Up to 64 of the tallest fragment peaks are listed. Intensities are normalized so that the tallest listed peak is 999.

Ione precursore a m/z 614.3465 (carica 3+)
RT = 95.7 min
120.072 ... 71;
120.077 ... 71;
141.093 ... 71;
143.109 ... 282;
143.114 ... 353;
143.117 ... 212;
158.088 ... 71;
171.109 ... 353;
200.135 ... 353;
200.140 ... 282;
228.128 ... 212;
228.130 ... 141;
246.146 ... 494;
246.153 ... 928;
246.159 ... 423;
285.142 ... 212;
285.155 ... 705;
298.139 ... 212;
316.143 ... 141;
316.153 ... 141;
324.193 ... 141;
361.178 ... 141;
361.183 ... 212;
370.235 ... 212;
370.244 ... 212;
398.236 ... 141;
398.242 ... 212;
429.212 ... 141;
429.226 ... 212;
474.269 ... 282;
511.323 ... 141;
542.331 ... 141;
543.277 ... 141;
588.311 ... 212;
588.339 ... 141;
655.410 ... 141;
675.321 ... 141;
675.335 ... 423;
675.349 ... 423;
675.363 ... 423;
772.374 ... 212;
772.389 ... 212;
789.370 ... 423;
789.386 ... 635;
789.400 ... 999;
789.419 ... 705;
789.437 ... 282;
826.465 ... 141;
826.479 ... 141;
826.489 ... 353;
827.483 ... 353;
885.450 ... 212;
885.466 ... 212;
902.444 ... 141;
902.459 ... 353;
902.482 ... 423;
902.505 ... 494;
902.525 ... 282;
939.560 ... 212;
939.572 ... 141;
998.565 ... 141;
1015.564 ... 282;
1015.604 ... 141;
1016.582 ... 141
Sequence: AVNILSDILLNSNLDAR
Confidence: confident
Molecular formula: C79H137N23O27; Error: +6.6 ppm; Share of listed intensity explained: 30%; Bond coverage: 11 of 16; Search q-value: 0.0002; Protein's organism: Chlamydomonas reinhardtii; Neutral mass: 1840.018 Da
Fragment ions: 143.117 -> a2, 246.159 -> y2, 285.155 -> b3, 298.139 -> internal LSD-H2O, 316.153 -> internal LSD, 361.183 -> y3, 370.244 -> a4, 398.242 -> b4, 429.212 -> internal LNSN, 474.269 -> y4, 511.323 -> b5, 588.311 -> y5, 675.349 -> y6, 789.386 -> y7, 826.465 -> b8, 885.450 -> y8-NH3, 902.459 -> y8, 939.560 -> b9, 1015.564 -> y9

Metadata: Taxonomy: Chlamydomonas reinhardtii. Digested with trypsin. The mass spectrometer used for acquisition was TripleTOF 5600.